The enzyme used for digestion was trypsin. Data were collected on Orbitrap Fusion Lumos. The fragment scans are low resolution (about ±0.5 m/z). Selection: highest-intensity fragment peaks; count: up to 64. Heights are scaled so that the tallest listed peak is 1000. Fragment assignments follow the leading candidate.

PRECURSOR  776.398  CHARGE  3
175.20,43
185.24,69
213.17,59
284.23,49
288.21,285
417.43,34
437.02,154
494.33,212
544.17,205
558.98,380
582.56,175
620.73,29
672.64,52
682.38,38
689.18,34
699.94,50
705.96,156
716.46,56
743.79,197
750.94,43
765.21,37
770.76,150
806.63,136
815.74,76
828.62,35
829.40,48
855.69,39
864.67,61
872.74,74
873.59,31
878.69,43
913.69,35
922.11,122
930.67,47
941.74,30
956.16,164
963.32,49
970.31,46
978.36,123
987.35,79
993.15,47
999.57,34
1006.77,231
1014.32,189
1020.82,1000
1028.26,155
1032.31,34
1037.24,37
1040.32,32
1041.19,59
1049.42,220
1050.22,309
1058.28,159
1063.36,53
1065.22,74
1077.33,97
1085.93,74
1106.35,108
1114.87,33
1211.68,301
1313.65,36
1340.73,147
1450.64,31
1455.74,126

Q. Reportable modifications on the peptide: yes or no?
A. Negative.

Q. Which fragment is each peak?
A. y1 175.20, a2 185.24, b2 213.17, b3 284.23, y2 288.21, y3 417.43, y7++ 437.02, y8++ 494.33, y13+++ 544.17, y9++ 558.98, y14+++ 582.56, y18+++ 705.96, y6 716.46, y19+++ 743.79, y12++ 750.94, precursor-H2O+++ 770.76, b14++ or y13-H2O++ 806.63, y13++ 815.74, y15++ 930.67, b17++ 956.16, y16-H2O++ or y16-NH3++ 978.36, b18++ 1020.82, y18-H2O++ or y18-NH3++ 1049.42, y18++ 1058.28, b19++ 1077.33, y19++ 1114.87, b11 1211.68, b12 1340.73, b13 1455.74

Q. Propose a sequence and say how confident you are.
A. VLAALDDERIDEDRAVEEIR
P(correct): 99%